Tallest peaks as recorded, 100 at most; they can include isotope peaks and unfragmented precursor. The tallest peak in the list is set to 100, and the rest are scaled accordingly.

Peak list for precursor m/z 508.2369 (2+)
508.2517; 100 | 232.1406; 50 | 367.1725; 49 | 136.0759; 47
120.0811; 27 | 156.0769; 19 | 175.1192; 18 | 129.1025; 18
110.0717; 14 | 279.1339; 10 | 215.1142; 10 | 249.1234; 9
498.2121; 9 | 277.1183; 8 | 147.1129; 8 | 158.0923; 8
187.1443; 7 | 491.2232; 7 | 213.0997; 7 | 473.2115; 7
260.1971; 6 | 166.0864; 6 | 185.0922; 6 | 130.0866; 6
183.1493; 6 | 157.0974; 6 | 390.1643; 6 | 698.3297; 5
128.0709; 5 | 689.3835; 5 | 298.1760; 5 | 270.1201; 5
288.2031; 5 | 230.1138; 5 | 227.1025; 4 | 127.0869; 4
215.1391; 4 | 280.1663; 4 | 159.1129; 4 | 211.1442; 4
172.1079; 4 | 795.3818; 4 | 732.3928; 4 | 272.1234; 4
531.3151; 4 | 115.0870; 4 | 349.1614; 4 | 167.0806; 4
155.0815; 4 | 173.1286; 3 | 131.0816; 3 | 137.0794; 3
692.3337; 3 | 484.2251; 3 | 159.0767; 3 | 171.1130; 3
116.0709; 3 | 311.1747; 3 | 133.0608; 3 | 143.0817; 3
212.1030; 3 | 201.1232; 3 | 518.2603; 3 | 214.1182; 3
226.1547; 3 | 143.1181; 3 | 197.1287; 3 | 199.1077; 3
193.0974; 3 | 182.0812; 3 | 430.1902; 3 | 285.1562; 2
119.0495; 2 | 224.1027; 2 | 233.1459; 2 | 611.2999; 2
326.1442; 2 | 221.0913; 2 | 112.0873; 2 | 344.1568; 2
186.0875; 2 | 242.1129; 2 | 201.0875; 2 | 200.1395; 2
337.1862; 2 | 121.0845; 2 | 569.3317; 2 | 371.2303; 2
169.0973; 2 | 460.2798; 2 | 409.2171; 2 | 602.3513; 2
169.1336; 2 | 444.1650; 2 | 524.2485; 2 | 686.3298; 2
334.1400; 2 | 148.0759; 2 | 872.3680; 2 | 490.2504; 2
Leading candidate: YGPSLMPGGH [99%]
PTMs: none
Chemical formula: C45H66N12O13S
Cleavages seen: 8 of 9
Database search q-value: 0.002
Termini: one end was not made by the enzyme
Order not fixed by the main ion series: Y1-G2
Identified fragments:
| m/z | ion |
|---|---|
| 156.0769 | y1+ |
| 213.0997 | y2+ |
| 270.1201 | y3+ |
| 367.1725 | y4+ |
| 498.2121 | y5+ |
| 611.2999 | y6+ |
| 698.3297 | y7+ |
| 795.3818 | y8+ |
| 221.0913 | b2+ |
| 518.2603 | b5+ |
| 349.1614 | y4-H2O+ |
| 193.0974 | a2+ |
| 212.1030 | internal PGG |
| 224.1027 | internal GPS-H2O |
| 242.1129 | internal GPS |
| 280.1663 | internal PSL-H2O |
| 298.1760 | internal PSL |
| 110.0717 | imm(H) |
| 136.0759 | imm(Y) |
| 137.0794 | imm(Y) 13C |

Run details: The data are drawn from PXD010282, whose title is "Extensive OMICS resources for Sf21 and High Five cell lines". Species listed for the study: Spodoptera frugiperda and Trichoplusia ni. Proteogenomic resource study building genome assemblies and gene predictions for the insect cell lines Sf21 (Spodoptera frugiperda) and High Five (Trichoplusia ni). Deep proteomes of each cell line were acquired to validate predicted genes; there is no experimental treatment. Experimental condition: strain: Sf21; material: cells; extract: tryptic peptides, high pH reversed-phase prefractionated; method: MaxQuant Andromeda peak list, HCD FTMS. The enzyme used for digestion was trypsin. Fragment peaks have been charge-reduced to 1+ wherever their charge could be determined.